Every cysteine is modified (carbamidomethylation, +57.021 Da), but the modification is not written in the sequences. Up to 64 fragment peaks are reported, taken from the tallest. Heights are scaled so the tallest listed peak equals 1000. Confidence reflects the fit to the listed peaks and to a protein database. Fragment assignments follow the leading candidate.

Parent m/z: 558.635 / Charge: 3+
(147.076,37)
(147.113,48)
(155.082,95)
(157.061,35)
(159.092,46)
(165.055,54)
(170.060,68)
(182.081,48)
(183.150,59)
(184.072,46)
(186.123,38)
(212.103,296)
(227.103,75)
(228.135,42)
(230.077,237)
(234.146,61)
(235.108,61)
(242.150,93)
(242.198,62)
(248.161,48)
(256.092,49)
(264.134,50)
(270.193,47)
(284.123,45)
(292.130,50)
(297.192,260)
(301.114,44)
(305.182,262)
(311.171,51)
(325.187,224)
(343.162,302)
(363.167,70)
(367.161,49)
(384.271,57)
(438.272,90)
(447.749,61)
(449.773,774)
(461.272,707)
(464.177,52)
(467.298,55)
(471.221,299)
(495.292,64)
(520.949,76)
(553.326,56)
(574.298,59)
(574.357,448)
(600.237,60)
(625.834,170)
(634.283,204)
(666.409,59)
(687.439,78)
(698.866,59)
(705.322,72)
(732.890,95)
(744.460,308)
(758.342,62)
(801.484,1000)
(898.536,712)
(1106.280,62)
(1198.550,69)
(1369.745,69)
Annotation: y1 at 147.113, internal PG at 155.082, internal PGG at 212.103, internal GGL at 228.135, b2 at 230.077, internal YA at 235.108, internal LQ at 242.150, y2 at 248.161, internal QY-CO at 264.134, internal QY at 292.130, y3 at 305.182, internal PGGL at 325.187, b3 at 343.162, internal QYA at 363.167, internal PGGLI at 438.272, y10 2+ at 449.773, y5 at 461.272, b4 at 471.221, internal PGGLIG at 495.292, y6 at 574.357, b5 at 634.283, y7 at 687.439, b6 at 705.322, y8 at 744.460, b7-H2O at 758.342, y9 at 801.484, y10 at 898.536
Call: NDLQYAAPGGLIGVGTK, probability 99%
Formula: C74H120N20O24; Theoretical neutral mass: 1672.8784 Da; Intensity explained: 75%; Backbone bonds with an ion: 14 of 16; Precursor neutral mass: 1672.883 Da

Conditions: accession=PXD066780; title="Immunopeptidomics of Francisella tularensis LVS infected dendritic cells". The peptides were not produced by a protease digestion step. These spectra were measured on Q Exactive.